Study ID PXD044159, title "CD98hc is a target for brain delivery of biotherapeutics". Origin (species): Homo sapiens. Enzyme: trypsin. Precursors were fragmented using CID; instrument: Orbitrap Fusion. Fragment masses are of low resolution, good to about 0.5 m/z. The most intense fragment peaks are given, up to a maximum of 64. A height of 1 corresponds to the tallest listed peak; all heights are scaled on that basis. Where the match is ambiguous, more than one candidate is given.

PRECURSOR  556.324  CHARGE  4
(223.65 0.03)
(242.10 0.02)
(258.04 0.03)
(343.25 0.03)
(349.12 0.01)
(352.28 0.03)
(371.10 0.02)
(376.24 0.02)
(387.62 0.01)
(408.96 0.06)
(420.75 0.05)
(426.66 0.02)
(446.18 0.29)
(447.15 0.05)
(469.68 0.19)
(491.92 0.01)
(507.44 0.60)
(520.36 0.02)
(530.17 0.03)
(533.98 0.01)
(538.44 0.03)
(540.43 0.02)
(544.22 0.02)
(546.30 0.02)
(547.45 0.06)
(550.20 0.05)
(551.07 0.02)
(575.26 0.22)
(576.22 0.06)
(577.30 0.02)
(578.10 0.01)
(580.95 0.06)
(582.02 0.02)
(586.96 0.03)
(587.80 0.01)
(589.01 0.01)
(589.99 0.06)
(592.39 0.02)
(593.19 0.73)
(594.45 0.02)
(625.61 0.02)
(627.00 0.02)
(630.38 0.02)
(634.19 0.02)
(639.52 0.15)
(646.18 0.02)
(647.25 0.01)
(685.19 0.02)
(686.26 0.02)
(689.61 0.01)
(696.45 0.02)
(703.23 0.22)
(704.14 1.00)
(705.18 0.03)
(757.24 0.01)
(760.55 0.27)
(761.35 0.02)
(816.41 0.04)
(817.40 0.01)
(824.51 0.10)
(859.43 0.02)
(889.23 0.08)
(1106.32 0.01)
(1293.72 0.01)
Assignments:
  223.65 y4++
  343.25 b1
  352.28 y6++
  446.18 y4
  447.15 y4 13C
  575.26 y5
  576.22 y5 13C
  580.95 b9-H2O++
  589.99 b9++
  630.38 b10-H2O++
  639.52 b10++
  686.26 y6-NH3
  703.23 y6
  704.14 b11++
  760.55 b12++
  816.41 y7
  817.40 y7 13C
  824.51 b13++
  889.23 b14++
Rank 1: (tmt)-LRPIPITASVEIQEPSSR [very strong]
Elemental formula: C95[13C]4H169N26[15N]O30; Calculated mass: 2221.2633 Da; Bonds covered: 7 of 17; Species: Homo sapiens